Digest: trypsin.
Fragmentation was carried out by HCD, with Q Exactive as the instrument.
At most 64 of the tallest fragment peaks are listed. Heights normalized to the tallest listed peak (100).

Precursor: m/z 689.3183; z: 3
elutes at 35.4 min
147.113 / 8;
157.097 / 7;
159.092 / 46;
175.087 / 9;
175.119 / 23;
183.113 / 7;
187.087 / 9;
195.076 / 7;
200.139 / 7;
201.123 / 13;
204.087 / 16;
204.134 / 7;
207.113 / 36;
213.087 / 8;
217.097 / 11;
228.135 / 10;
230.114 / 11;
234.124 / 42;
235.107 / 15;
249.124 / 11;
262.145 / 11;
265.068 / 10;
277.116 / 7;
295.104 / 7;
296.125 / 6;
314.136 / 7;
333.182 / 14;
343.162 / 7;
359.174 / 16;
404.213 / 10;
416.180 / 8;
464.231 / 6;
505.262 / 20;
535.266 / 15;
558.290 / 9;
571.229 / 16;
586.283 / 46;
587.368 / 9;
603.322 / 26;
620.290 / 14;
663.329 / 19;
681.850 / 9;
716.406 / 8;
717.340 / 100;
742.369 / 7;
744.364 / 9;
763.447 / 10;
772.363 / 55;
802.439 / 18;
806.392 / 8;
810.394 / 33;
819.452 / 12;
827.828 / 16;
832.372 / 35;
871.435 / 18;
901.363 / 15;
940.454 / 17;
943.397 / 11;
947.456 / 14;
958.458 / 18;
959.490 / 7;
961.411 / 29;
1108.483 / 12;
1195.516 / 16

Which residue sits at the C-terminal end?
Lysine, K.

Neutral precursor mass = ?
Applying (m/z − 1.00728) × 3 yields 2064.933 Da.

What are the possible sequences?
KGDN[+0.9840]GIWVSFEDPDTAADK
Confidence in the match: 95%

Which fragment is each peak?
147.113 (y1); 159.092 (imm W); 207.113 (int. SF-CO); 213.087 (int. DP); 217.097 (int. SF-H2O); 235.107 (int. SF); 249.124 (int. FE-CO); 262.145 (y2); 277.116 (int. FE); 296.125 (int. PDT-H2O); 314.136 (int. PDT); 333.182 (y3); 359.174 (y7^2); 404.213 (y4); 416.180 (b4); 505.262 (y5); 558.290 (a6); 586.283 (b6); 620.290 (y6); 717.340 (y7); 744.364 (a7); 772.363 (b7); 832.372 (y8); 871.435 (b8); 940.454 (b9-H2O); 943.397 (y9-H2O); 958.458 (b9); 961.411 (y9); 1108.483 (y10); 1195.516 (y11)

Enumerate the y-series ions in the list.
y1, y2, y3, y4, y5, y6, y7, y8, y9, y10 and y11.